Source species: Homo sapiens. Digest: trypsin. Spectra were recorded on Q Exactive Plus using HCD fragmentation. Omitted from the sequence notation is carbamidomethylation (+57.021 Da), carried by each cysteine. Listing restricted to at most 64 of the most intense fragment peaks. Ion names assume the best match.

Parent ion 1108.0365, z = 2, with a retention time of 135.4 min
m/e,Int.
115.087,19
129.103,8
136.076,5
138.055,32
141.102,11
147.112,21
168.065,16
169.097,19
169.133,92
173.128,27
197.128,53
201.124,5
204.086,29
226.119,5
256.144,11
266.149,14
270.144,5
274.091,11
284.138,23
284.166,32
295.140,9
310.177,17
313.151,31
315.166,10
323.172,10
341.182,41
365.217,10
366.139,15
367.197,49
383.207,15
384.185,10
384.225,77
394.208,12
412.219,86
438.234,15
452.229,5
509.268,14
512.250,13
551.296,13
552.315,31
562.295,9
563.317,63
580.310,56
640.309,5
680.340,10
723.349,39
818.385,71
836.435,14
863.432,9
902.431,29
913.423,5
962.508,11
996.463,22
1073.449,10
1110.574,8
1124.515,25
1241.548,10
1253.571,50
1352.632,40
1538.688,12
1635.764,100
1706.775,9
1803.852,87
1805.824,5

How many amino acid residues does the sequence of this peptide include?
It has 20 residues.

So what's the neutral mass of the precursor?
(m/z − 1.00728) × 2 = 2214.058 Da.

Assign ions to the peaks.
147.112: y1+, 310.177: y2+, 367.197: y3+, 563.317: y5+, 723.349: y6+, 836.435: y7+, 996.463: y8+, 1124.515: y9+, 1253.571: y10+, 1352.632: y11+, 1635.764: y13+, 818.385: y13++, 1803.852: y15+, 902.431: y15++, 197.128: b2+, 341.182: b4+, 412.219: b5+, 509.268: b6+, 580.310: b7+, 863.432: b9+, 962.508: b10+, 129.103: y1-H2O+, 266.149: b3-H2O+, 323.172: b4-H2O+, 394.208: b5-H2O+, 562.295: b7-H2O+, 169.133: a2+, 384.225: a5+, 552.315: a7+, 141.102: internal AP-CO, 169.097: internal AP, 226.119: internal GAP, 256.144: internal PW-CO, 284.138: internal PW, 313.151: internal SGAP, 315.166: internal VSGA, 383.207: internal PWV, 452.229: internal PAPW, 512.250: internal PWVE, 551.296: internal PAPWV, 640.309: internal PWVEQ, 680.340: internal PAPWVE, 136.076: immonium Y

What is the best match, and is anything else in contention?
PVSGAPAPWVEQCICPVGYK
Probability: 0.99

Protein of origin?
Laminin subunit gamma-2 (LAMC2, Q13753), residues 370 to 389.

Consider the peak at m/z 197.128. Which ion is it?
At m/z 197.128: b2+, corresponding to the first 2 residues (PV), charge 1+.

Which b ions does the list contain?
b2, b4, b5, b6, b7, b9 and b10.